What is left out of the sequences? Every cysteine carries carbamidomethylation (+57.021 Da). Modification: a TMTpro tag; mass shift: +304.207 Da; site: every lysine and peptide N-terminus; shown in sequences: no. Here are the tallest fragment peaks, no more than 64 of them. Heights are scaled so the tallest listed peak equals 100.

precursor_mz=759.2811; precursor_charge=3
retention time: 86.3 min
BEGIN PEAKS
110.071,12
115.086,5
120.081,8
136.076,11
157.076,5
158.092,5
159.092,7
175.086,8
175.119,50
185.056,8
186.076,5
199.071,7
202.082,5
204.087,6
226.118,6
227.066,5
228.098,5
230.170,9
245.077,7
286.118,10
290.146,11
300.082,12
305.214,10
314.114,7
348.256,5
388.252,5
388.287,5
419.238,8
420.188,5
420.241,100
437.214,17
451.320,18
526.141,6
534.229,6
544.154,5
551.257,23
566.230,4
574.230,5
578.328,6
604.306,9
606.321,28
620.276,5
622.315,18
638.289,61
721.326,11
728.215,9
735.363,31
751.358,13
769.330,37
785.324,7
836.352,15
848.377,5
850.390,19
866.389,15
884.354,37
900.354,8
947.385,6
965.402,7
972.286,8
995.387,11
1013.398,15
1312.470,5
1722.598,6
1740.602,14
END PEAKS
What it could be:
1. DW[+15.9949]EDDS[+79.9663]DEDMSNFDR 0.98
Mods: oxidation on W2 and phosphorylation on S6; Elemental formula: C83[13C]7H128N21[15N]2O42PS; Explained intensity: 58%; Bonds covered: 12 of 14; Order taken from the database: D5-D7
Annotation:
m/z 175.119: y1
m/z 290.146: y2
m/z 437.214: y3
m/z 551.257: y4
m/z 638.289: y5
m/z 769.330: y6
m/z 884.354: y7
m/z 1013.398: y8
m/z 420.241: b1
m/z 622.315: b2
m/z 751.358: b3
m/z 866.389: b4
m/z 158.092: y1-NH3
m/z 420.188: y3-NH3
m/z 534.229: y4-NH3
m/z 620.276: y5-H2O
m/z 995.387: y8-H2O
m/z 1312.470: y11-H3PO4
m/z 604.306: b2-H2O
m/z 848.377: b4-H2O
m/z 202.082: SN internal
m/z 227.066: ED-H2O internal
m/z 245.077: ED internal
m/z 120.081: Imm-F
m/z 159.092: Imm-W
m/z 305.214: whole tag

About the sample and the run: Sample source (organism): Rattus norvegicus. Experimental condition: material: hippocampus; time: young adult (8 weeks old at start); extract: phosphopeptide enrichment; tmt mix: ethanol gavage and water gavage rats; fraction: 3. Digestion: trypsin. MS used: Q Exactive HF.